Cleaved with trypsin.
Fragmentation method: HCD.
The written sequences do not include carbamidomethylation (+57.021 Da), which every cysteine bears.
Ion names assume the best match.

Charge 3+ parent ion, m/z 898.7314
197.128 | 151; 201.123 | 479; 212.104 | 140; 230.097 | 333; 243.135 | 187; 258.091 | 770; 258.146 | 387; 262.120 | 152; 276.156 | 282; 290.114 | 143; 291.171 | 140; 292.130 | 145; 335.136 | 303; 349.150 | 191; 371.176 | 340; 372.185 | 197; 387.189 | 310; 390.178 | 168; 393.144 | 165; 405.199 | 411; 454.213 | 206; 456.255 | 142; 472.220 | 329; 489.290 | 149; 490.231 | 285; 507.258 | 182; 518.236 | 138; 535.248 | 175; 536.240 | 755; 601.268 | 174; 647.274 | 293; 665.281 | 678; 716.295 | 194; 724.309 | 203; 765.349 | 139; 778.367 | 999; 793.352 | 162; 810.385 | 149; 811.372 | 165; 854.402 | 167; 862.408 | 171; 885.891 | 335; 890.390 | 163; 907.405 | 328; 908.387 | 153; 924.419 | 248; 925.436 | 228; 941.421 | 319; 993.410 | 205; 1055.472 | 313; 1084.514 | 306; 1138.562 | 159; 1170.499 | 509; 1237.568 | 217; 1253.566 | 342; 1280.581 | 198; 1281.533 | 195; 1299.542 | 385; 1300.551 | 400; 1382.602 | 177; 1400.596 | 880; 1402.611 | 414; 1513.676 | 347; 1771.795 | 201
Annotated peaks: {"y6": 778.367, "y11": 1400.596, "PC internal": 258.091, "y4": 536.240, "y5": 665.281, "y9": 1170.499, "b2": 201.123, "y3": 405.199, "y10+i": 1300.551, "y2-18": 258.146, "y10": 1299.542, "y12": 1513.676, "PCL internal": 371.176, "y14^2": 885.891, "PC-28 internal": 230.097, "PCLT internal": 472.220, "b8-17": 907.405, "y7": 941.421, "y8": 1055.472, "y3-18": 387.189, "NGY internal": 335.136, "y5-18": 647.274, "y2": 276.156, "b8": 924.419, "b4": 372.185, "y10-18": 1281.533, "PCLTED internal": 716.295, "GYQ internal": 349.150, "LE internal": 243.135, "a5": 507.258, "b5": 535.248, "PCLTE internal": 601.268, "QFN internal": 390.178, "b7-17": 793.352, "FN internal": 262.120, "b7": 810.385, "YQ internal": 292.130, "NP internal": 212.104, "y4-18": 518.236}
Potential peptides:
1) SLNGYQFNPCLTEDNYLEMEEK, probability 99%
Precursor error: +3.6 ppm; Intensity explained: 73%; Cleavages seen: 16 of 21; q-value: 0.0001; Stretches of unproven order: S1-L2, N3-G4, Q6-F7, P9-C10, E21-K22